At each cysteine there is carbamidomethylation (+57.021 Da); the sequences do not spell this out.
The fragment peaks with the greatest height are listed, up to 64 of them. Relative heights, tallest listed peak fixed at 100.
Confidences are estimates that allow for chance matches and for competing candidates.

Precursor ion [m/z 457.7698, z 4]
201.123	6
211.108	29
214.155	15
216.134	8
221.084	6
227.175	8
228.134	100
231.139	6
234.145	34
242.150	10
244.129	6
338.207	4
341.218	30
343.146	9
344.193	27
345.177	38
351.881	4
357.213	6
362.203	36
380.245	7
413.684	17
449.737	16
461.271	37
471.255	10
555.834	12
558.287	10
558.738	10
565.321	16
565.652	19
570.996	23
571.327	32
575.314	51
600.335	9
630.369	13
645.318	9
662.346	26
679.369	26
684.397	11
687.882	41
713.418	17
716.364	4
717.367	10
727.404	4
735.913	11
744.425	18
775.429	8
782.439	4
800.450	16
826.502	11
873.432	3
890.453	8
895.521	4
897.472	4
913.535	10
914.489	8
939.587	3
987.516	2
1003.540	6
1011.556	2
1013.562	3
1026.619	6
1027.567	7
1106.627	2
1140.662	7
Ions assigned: y2 +SK (234.145) | y3 +Q (362.203) | y4 +V (461.271) | y4²⁺ (231.139) | y5 +N (575.314) | y6 +S (662.346) | y7 +L (775.429) | y8 +D (890.453) | y9 +L (1003.540) | y11²⁺ +KK (630.369) | y12²⁺ +N(+0.98) (687.882) | y13²⁺ +I (744.425) | b2 +VQ (228.134) | b3 +I (341.218) | b9³⁺ (351.881) | b12²⁺ +LSN (684.397) | y2-H2O (216.134) | y3-H2O (344.193) | y3-NH3 (345.177) | y5-NH3 (558.287) | y6-NH3 (645.318) | y8-NH3 (873.432) | y12-NH3²⁺ (679.369) | y13-NH3²⁺ (735.913) | b2-NH3 (211.108) | internal-LS (201.123) | internal-QI-CO (214.155) | internal-II (227.175) | internal-QI (242.150) | internal-N(+0.98)K (244.129) | internal-IN(+0.98)K (357.213)
Likeliest peptide: VQIIN(+0.98)KKLDLSNVQSK (confident)
Modified residues: deamidation on N5 | Molecular formula: C80H142N22O26 | Monoisotopic mass: 1827.0466 Da | Precursor error: +1.9 ppm | Backbone bonds with an ion: 12 of 15 | Protein match: Microtubule-associated protein tau (MAPT, P10636) | Position in protein: 592-607 | Observed mass: 1827.050 Da

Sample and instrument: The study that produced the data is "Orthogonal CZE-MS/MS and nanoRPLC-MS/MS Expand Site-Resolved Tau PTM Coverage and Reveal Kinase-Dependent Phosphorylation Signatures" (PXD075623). The material is from Homo sapiens. Recombinant human tau isoforms (2N4R, 1N4R, 0N3R) were phosphorylated in vitro by different kinases (GSK3β, TTBK1, DYRK1A, CDK) or left untreated, to map kinase-specific phosphorylation, acetylation and methylation sites. Digests were analyzed by both CZE-MS/MS and nanoRPLC-MS/MS in technical triplicates, and site lists were compiled across platforms. FASP digestion: DTT reduction, iodoacetamide alkylation, overnight trypsin; CZE-MS/MS or nanoRPLC (C18, 70 min gradient) coupled to Orbitrap Exploris 480, DDA; search with variable phosphorylation, ptmRS localization. Recorded for this sample: material: recombinant tau protein; treatment: GSK3β in vitro phosphorylation; tau isoform: 2N4R. Proteins were subjected to digestion with trypsin. The spectra come from Orbitrap Exploris 480, and fragmentation was by HCD.